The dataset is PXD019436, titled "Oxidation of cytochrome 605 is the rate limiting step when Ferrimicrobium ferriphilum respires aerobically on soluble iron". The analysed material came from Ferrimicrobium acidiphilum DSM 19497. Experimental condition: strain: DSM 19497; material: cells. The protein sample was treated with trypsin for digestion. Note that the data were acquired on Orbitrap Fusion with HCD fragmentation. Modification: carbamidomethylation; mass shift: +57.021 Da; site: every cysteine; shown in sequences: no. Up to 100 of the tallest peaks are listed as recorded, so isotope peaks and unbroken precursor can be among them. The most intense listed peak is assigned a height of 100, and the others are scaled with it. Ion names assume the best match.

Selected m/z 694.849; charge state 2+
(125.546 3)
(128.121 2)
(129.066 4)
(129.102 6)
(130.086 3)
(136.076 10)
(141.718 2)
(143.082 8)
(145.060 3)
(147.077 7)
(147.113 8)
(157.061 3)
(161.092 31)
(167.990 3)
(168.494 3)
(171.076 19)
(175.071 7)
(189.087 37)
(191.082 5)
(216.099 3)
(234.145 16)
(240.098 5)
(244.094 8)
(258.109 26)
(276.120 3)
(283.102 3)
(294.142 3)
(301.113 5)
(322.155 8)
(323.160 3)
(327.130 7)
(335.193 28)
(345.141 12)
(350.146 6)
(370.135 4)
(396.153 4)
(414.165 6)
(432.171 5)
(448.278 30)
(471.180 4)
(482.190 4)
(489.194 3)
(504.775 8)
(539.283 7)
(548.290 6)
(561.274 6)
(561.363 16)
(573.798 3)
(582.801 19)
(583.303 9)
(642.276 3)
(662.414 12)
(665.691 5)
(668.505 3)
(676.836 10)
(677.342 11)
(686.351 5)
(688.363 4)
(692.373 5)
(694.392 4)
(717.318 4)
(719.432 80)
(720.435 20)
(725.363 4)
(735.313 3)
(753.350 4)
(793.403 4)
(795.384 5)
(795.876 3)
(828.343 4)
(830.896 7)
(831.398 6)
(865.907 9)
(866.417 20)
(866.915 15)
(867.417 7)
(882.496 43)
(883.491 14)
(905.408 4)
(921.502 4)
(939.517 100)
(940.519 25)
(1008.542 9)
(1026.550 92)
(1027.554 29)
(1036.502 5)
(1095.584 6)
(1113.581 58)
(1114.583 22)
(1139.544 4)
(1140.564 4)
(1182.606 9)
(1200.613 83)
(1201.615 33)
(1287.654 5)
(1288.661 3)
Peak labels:
147.113,y_1
234.145,y_2
335.193,y_3
448.278,y_4
561.363,y_5
662.414,y_6
719.432,y_7
882.496,y_8
939.517,y_9
1026.550,y_10
1113.581,y_11
1200.613,y_12
1287.654,y_13
189.087,b_2
276.120,b_3
828.343,b_9
129.102,y_1-H2O
130.086,y_1-NH3
921.502,y_9-H2O
1008.542,y_10-H2O
504.775,y_10-H2O++
548.290,y_11-H2O++
1182.606,y_12-H2O
171.076,b_2-H2O
258.109,b_3-H2O
345.141,b_4-H2O
432.171,b_5-H2O
489.194,b_6-H2O
1036.502,b_11-H2O
161.092,a_2
145.060,internal SG
147.077,internal SS-CO
157.061,internal SS-H2O
175.071,internal SS
136.076,Imm-Y
720.435,y_7 isotope
940.519,y_9 isotope
1027.554,y_10 isotope
1114.583,y_11 isotope
1201.615,y_12 isotope
1288.661,y_13 isotope
Best hit: TSSSSGYGTILTSK, probability 0.99
Chemical formula: C58H97N15O24
Share of listed intensity explained: 75%
Bonds covered: 13 of 13
Protein's organism: Ferrimicrobium acidiphilum
Observed mass: 1387.683 Da